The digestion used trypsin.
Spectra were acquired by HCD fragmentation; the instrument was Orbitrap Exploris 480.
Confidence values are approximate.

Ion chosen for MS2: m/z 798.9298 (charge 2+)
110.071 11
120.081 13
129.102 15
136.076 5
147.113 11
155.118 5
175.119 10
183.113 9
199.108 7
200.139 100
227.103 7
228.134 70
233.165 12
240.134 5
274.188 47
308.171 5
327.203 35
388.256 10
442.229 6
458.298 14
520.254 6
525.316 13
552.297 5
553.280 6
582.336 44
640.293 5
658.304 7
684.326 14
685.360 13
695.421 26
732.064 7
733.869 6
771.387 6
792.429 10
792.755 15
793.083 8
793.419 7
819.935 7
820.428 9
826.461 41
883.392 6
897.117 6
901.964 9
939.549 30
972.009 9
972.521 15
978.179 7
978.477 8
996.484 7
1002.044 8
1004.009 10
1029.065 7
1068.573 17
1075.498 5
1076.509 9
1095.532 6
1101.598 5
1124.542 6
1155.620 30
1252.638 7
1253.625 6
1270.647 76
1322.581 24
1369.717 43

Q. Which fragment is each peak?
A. a_2+ = 200.139; y_11+ = 1270.647; b_2+ = 228.134; y_5+ = 582.336; y_12+ = 1369.717; y_7+ = 826.461; b_3+ = 327.203; y_10+ = 1155.620; y_8+ = 939.549; y_6+ = 695.421; y_1-H2O+ = 129.102; y_4+ = 525.316; y_12++ = 685.360; imm H = 110.071; y_1+ = 147.113; y_3+ = 388.256; b_6+ = 658.304; y_11-H2O+ = 1252.638; b_7+ = 771.387; b_4+ = 442.229; y_11-NH3+ = 1253.625; b_6-H2O+ = 640.293; internal IGH = 308.171

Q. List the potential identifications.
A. {"NLVDSEIMIGHLQK": "secure, 99%"}

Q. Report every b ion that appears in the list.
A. b2, b3, b4, b6 and b7.